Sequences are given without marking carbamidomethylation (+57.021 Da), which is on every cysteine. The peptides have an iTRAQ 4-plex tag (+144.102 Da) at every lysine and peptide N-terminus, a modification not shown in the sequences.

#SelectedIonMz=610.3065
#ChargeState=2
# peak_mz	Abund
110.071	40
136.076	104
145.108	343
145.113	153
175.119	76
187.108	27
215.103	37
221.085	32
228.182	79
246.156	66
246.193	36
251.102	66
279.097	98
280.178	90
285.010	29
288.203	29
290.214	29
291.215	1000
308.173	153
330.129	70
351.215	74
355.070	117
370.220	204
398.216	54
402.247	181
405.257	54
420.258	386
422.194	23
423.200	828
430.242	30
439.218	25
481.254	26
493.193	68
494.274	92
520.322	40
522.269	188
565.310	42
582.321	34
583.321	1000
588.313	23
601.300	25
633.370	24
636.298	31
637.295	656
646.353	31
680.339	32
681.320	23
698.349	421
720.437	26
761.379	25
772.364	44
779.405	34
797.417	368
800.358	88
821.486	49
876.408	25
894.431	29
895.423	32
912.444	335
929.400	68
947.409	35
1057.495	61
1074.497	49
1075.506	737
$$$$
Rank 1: YDVDYEK
Confidence: very strong
Alternative assignments: none close
Monoisotopic mass: 1218.6012 Da; Precursor error: -2.3 ppm; Share of listed intensity explained: 75%; Source protein: Protein disulfide-isomerase A3 (Pdia3, P27773); Protein positions: 265-271; Species: Mus musculus; Observed mass: 1218.598 Da
Assigned peaks:
136.076,immonium Y
145.108,intact tag
187.108,DV-CO internal
215.103,DV internal
251.102,DY-CO internal
279.097,DY internal
280.178,a1
291.215,y1
308.173,b1
330.129,DVD internal
402.247,y2-H2O
420.258,y2
423.200,b2
493.193,DVDY internal
494.274,a3
522.269,b3
565.310,y3-H2O
583.321,y3
601.300,precursor-H2O^2+
637.295,b4
680.339,y4-H2O
681.320,y4-NH3
698.349,y4
772.364,a5
779.405,y5-H2O
797.417,y5
800.358,b5
894.431,y6-H2O
895.423,y6-NH3
912.444,y6
929.400,b6

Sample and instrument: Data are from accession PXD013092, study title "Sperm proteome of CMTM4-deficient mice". Species sampled: Mus musculus. Sample details: material: sperm; itraq mix: Cmtm4 knockout and wild type. For digestion, trypsin was used. Analysis was carried out on Q Exactive.